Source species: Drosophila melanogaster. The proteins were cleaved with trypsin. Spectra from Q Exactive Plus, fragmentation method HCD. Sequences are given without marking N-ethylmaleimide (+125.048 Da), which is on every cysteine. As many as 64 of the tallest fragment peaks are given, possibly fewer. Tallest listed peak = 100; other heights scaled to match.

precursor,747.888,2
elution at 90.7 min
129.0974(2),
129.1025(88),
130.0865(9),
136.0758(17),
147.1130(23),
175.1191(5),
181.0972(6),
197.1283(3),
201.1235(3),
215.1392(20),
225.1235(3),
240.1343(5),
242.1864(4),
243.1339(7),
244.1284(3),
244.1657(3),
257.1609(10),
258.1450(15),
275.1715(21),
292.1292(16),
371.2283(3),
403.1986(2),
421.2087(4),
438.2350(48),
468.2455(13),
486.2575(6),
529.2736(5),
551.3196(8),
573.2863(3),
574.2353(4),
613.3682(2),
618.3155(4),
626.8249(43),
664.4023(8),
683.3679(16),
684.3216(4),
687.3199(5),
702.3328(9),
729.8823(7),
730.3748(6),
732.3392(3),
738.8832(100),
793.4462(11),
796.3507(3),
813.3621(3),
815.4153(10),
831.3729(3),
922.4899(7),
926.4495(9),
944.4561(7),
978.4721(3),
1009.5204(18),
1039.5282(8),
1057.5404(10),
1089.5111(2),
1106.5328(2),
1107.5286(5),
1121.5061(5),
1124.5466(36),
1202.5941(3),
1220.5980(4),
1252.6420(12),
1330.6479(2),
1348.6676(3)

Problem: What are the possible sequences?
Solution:
#1 ELKDSEELIYQK	0.99

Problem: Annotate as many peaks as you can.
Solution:
129.1025,y1-H2O+
130.0865,y1-NH3+
136.0758,Imm-Y
147.1130,y1+
215.1392,a2+
225.1235,b2-H2O+
242.1864,LK internal
243.1339,b2+
244.1284,KD internal
257.1609,y2-H2O+
258.1450,y2-NH3+
275.1715,y2+
292.1292,YQ internal
371.2283,b3+
421.2087,y3-NH3+
438.2350,y3+
468.2455,b4-H2O+
486.2575,b4+
529.2736,b9++
551.3196,y4+
573.2863,b5+
618.3155,y10-NH3++
626.8249,y10++
664.4023,y5+
683.3679,y11++
684.3216,b6-H2O+
702.3328,b6+
738.8832,parent-H2O++
793.4462,y6+
813.3621,b7-H2O+
831.3729,b7+
922.4899,y7+
926.4495,b8-H2O+
944.4561,b8+
1009.5204,y8+
1039.5282,b9-H2O+
1057.5404,b9+
1106.5328,y9-H2O+
1107.5286,y9-NH3+
1124.5466,y9+
1202.5941,b10-H2O+
1220.5980,b10+
1252.6420,y10+
1330.6479,b11-H2O+
1348.6676,b11+

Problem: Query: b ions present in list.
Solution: b2, b3, b4, b5, b6, b7, b8, b9, b10 and b11.

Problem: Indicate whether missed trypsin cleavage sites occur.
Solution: The sequence shows 1: after K3.